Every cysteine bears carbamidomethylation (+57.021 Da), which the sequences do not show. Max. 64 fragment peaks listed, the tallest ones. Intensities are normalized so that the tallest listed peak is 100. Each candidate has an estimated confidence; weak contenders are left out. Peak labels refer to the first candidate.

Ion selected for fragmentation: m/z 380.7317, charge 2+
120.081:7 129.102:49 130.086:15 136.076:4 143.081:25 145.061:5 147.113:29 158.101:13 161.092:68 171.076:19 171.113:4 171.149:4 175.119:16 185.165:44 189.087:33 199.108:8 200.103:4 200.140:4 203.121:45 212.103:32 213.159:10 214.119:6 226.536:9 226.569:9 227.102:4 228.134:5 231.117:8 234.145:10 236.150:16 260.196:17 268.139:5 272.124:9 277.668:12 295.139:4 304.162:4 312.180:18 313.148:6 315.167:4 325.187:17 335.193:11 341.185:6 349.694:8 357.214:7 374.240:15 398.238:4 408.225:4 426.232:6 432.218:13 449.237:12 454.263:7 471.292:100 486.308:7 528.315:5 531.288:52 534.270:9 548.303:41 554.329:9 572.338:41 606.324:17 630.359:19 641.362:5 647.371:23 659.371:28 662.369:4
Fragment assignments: y1 = 147.113; y2 = 234.145; y3 = 335.193; y4 = 449.237; y5 = 548.303; y6 = 647.371; b2 = 213.159; y1-H2O = 129.102; y1-NH3 = 130.086; a2 = 185.165
Proposed sequence: IVVNTSK
Reliability: near certain, 99%
Lower-ranked matches: -
Calculated mass: 759.4491 Da; Share of listed intensity explained: 23%; Organism: Fervidobacterium pennivorans; Precursor neutral mass: 759.449 Da; Order not shown by the fragments: none

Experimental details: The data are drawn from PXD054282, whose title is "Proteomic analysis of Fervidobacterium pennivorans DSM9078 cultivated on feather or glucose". The material is from Fervidobacterium pennivorans DSM 9078. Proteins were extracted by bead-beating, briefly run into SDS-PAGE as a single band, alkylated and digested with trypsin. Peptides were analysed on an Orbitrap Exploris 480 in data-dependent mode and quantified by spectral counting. Conditions of this sample: strain: DSM 9078; genome: CP003260. Proteolysis was carried out with trypsin. The mass spectrometer was Orbitrap Exploris 480.